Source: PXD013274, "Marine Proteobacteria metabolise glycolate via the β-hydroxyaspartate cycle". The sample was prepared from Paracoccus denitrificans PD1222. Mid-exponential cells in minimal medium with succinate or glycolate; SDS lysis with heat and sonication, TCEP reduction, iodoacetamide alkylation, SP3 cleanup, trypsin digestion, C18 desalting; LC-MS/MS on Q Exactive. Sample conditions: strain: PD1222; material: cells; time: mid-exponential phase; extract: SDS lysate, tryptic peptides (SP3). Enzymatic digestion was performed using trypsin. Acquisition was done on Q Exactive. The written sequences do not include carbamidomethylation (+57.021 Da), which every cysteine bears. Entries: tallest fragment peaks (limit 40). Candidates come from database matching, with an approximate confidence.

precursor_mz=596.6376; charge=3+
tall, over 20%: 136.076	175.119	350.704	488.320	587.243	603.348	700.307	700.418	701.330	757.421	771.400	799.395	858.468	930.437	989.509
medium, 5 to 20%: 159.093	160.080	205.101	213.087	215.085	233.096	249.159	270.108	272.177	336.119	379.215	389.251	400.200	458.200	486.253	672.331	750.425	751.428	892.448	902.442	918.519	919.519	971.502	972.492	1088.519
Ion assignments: 175.12 is y1 | 205.10 is MT-CO internal | 213.09 is PD internal | 215.09 is MT-H2O internal | 233.10 is MT internal | 270.11 is GPD internal | 350.70 is y6++ | 379.22 is y7++ | 389.25 is y3 | 400.20 is b7++ | 458.20 is b4 | 486.25 is y9-H2O++ | 488.32 is y4 | 587.24 is b5 | 603.35 is y5 | 757.42 is y7 | 771.40 is a7 | 799.40 is b7 | 858.47 is y8 | 902.44 is a8 | 930.44 is b8 | 971.50 is y9-H2O | 972.49 is y9-NH3 | 989.51 is y9
Best candidate: REGDELVMTGPDVTIR (very high)
Elemental formula: C74H126N22O27S; Error: +1.5 ppm; Share of listed intensity explained: 67%; Bond coverage: 10 of 15; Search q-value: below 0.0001; Protein: DUF306 domain-containing protein (Pden_2838, A1B5X8); Location: 106-121; Organism: Paracoccus denitrificans; Observed mass: 1786.891 Da; Stretches of unproven order: R1-D4, L6-V7, T14-I15